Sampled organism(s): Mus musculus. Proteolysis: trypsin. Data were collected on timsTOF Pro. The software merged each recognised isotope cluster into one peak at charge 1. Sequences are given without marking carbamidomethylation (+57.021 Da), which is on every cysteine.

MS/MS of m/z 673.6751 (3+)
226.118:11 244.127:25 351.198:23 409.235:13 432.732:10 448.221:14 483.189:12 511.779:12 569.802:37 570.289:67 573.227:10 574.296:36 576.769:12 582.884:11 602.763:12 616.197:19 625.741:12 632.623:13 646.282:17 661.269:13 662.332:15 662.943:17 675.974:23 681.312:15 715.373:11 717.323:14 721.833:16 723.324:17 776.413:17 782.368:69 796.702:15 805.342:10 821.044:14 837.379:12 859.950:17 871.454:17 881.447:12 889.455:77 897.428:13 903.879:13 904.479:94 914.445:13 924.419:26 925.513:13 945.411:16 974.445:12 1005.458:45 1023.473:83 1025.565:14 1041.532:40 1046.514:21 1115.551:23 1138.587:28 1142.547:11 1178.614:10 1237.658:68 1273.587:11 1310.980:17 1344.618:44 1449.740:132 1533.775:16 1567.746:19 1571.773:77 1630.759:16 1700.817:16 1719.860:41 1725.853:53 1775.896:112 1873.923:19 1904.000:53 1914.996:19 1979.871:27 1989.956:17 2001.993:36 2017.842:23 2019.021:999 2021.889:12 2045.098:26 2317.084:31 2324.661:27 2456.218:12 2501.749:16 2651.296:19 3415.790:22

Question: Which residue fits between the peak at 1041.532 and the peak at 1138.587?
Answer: The gap equals 97.055 and corresponds to proline (P), which has a residue mass of 97.053.

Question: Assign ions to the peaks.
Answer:
351.198 y3 +GFK
904.479 y8
1041.532 y9 +H
1138.587 y10 +P
569.802 y10^2
1237.658 y11 +V
1449.740 y13 +PD
859.950 y16^2 +PAT
1775.896 y17 +G
1904.000 y18 +K
244.127 b2 +DK
570.289 b6
782.368 b8 +PD
881.447 b9 +V
1115.551 b11 +PH
721.833 b14^2 +PDD
1725.853 b17 +LIG
1533.775 y14-17
226.118 b2-18
2019.021 prec

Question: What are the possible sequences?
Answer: DKGPATPDVPHPDDLIGFK, 0.99

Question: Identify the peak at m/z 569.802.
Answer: The peak at m/z 569.802 comes from y10^2, that is, the last 10 residues (PHPDDLIGFK), charge 2+.

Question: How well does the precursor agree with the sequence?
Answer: Using the theoretical m/z of 673.6776, one obtains an error of -3.7 ppm.

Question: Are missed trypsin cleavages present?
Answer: 1: after K2.